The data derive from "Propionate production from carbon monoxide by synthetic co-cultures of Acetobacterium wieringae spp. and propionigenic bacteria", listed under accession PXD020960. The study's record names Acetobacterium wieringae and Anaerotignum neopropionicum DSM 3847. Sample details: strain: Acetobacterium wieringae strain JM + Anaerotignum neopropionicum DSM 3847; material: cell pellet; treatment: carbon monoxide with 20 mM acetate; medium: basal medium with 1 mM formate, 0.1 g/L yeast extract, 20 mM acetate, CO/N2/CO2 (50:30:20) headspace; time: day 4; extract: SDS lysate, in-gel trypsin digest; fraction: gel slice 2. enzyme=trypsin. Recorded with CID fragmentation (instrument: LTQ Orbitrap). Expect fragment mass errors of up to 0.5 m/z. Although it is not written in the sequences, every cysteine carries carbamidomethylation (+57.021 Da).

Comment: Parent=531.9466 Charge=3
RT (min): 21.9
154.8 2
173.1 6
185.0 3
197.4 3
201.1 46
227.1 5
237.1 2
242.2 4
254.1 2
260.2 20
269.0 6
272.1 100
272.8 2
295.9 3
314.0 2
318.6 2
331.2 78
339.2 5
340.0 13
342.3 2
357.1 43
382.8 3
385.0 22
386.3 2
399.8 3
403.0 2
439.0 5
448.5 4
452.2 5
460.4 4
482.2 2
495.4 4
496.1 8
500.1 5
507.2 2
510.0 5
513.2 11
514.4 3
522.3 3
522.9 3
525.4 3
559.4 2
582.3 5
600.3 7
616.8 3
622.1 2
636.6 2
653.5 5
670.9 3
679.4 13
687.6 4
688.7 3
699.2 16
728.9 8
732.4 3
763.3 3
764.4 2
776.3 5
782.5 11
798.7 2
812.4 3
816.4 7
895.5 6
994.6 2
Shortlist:
1. HVDTFVLEQYSKK [0.99]
Mods: none; Formula: C73H112N18O22; Mass error: -1.2 ppm; Share of listed intensity explained: 15%; Cleavages seen: 7 of 12; Residues the ladder does not order: D3-F5, Y10-K13
Fragment ions: {"b2": 237.1, "y7 2+": 448.5, "y4": 525.4, "b5-H2O": 582.3, "b5": 600.3, "y5": 653.5, "y11 2+": 679.4, "b6": 699.2, "y12 2+": 728.9, "y6": 782.5, "b7": 812.4, "y7": 895.5, "y8": 994.6}